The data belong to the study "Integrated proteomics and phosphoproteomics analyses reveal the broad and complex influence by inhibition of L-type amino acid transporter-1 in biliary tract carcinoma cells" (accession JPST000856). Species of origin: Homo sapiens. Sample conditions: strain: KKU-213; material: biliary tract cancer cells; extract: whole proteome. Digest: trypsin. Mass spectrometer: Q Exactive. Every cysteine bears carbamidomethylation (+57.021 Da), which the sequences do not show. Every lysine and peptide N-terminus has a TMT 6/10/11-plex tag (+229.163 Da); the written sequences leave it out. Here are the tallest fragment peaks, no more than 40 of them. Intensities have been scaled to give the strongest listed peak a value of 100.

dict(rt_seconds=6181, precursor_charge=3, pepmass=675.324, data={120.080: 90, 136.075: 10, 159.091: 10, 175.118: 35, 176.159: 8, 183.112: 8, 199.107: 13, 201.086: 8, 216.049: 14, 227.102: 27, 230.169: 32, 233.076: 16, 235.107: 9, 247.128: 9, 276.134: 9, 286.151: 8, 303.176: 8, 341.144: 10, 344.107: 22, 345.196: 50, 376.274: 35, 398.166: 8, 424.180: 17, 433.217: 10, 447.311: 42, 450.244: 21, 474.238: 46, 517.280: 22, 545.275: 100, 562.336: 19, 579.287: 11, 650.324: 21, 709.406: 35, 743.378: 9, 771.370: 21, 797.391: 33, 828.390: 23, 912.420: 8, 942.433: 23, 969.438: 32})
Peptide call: N[Deamidated]EAPEGNLGDFAEFQR
ID confidence: 99%
Other candidates: -
Modifications: deamidation on N1 | Formula: C85[13C]4H131N22[15N]O31 | Backbone bonds with an ion: 14 of 15 | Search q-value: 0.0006 | Source protein: General transcription factor 3C polypeptide 4 (GTF3C4, Q9UKN8) | Species: Homo sapiens
Peaks accounted for: Imm-F (120.080), y1 (175.118), int PE-CO (199.107), int EA (201.086), int PE (227.102), cleaved tag (230.169), int FQ (276.134), y2-NH3 (286.151), y2 (303.176), b1 (345.196), int PEGN (398.166), y3-NH3 (433.217), y3 (450.244), b2 (474.238), a3 (517.280), b3 (545.275), y4 (579.287), y5 (650.324), a5 (743.378), b5 (771.370), y6 (797.391), b6 (828.390), y7 (912.420), b7 (942.433), y8 (969.438)